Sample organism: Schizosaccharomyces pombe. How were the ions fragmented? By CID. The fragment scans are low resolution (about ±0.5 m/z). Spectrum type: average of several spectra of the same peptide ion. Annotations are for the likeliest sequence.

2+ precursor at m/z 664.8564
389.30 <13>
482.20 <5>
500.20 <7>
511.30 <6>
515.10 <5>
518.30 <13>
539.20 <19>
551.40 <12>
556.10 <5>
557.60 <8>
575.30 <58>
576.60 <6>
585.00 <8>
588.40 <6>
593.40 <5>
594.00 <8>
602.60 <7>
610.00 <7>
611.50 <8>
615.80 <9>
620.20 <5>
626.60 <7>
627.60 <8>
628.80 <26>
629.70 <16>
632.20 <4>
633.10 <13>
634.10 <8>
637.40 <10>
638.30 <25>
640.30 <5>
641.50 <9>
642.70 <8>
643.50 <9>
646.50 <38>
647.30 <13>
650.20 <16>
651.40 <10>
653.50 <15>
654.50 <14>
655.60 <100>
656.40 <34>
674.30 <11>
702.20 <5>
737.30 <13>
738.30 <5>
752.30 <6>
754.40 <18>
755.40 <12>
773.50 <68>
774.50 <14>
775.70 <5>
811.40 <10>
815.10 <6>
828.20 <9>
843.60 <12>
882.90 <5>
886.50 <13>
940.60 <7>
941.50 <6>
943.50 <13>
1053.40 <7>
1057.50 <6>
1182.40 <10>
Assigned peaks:
y3	389.30
y4-H2O	500.20
y4	518.30
b6-NH3	539.20
y5	575.30
y11++	594.00
b7-H2O	637.40
b7-NH3	638.30
precursor-H2O++	655.60
y6	674.30
b8-NH3	737.30
b8-NH3 M+1	738.30
b8	754.40
y7	773.50
y7 M+1	774.50
b9	811.40
y8	886.50
b10	940.60
y9	943.50
y10	1057.50
Top hit: AAENGIVVGELEK [0.99]
Monoisotopic mass: 1327.6983 Da; Matched intensity: 49%; Bonds covered: 9 of 12; From protein: Protein N-terminal amidase (nta1, O60178); Protein positions: 274-286; Residues the ladder does not order: L11-K13